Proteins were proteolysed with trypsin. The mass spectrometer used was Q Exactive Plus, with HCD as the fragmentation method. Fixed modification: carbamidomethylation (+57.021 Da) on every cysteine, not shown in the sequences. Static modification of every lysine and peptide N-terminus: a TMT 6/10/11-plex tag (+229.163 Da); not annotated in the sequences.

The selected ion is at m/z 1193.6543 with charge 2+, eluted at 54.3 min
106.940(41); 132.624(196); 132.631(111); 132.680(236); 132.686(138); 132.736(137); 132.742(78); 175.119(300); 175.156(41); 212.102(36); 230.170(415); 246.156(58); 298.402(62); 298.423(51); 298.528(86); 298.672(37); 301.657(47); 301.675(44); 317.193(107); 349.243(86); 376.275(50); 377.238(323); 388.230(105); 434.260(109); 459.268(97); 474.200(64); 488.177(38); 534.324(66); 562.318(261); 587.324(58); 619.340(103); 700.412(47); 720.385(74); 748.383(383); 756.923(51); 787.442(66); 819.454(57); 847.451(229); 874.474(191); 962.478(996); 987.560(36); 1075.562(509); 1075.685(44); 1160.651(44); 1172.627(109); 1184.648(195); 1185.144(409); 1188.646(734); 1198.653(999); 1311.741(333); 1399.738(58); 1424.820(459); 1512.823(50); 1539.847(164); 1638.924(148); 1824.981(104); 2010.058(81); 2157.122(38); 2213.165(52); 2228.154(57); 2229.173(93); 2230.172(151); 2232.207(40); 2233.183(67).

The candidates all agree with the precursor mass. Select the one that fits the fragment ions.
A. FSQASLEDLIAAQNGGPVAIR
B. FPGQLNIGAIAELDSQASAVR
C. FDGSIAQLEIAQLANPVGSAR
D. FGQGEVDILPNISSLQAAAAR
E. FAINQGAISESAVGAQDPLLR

The answer is FGQGEVDILPNISSLQAAAAR, option D.

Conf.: 99%
Peak labels:
y(12)+ 1198.653
b(7)+ 962.478
b(9)+ 1188.646
b(8)+ 1075.562
y(14)+ 1424.820
intact tag 230.170
precursor-NH3++ 1185.144
b(5)+ 748.383
y(13)+ 1311.741
b(1)+ 377.238
y(1)+ 175.119
b(3)+ 562.318
b(6)+ 847.451
precursor-H2O++ 1184.648
y(9)+ 874.474
y(15)+ 1539.847
y(16)+ 1638.924
b(2)+ 434.260
y(3)+ 317.193
y(4)+ 388.230
y(18)+ 1824.981
b(4)+ 619.340
y(5)+ 459.268
a(1)+ 349.243
y(20)+ 2010.058
a(5)+ 720.385
a(3)+ 534.324
y(8)+ 787.442
b(11)+ 1399.738
y(6)+ 587.324
y(2)+ 246.156
a(6)+ 819.454
b(12)+ 1512.823
y(7)+ 700.412
a(9)+ 1160.651
y(10)+ 987.560
PN internal 212.102